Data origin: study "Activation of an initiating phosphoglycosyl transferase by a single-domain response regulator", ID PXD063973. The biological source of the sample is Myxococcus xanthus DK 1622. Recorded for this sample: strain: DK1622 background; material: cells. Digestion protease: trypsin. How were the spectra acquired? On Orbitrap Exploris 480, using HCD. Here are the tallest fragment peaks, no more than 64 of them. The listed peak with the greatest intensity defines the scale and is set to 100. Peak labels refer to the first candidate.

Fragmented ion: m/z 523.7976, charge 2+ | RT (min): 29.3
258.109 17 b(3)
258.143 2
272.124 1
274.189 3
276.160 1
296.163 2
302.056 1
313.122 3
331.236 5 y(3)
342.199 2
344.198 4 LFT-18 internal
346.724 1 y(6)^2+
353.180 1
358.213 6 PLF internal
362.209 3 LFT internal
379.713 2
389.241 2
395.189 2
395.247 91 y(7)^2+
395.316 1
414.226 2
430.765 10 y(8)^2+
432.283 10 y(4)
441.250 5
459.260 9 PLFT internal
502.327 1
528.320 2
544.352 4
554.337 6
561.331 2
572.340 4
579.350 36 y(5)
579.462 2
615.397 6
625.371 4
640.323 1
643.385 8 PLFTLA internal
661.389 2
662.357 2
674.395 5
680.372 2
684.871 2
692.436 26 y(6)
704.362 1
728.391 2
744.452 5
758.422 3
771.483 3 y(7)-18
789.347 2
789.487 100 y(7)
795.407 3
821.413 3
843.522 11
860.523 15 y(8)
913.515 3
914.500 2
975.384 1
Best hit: DAAPLFTLAK - confident, 99%
Formula: C49H79N11O14
Explained intensity: 76%
Protein match: DofB protein (dofB, Q1D4M7)
Protein positions: 134-143
Looks chimeric with: AMVELLIEK, 2+, precursor 523.30. Ions: y(3) at 389.241, y(4) at 502.327, y(6) at 744.452, y(7) at 843.522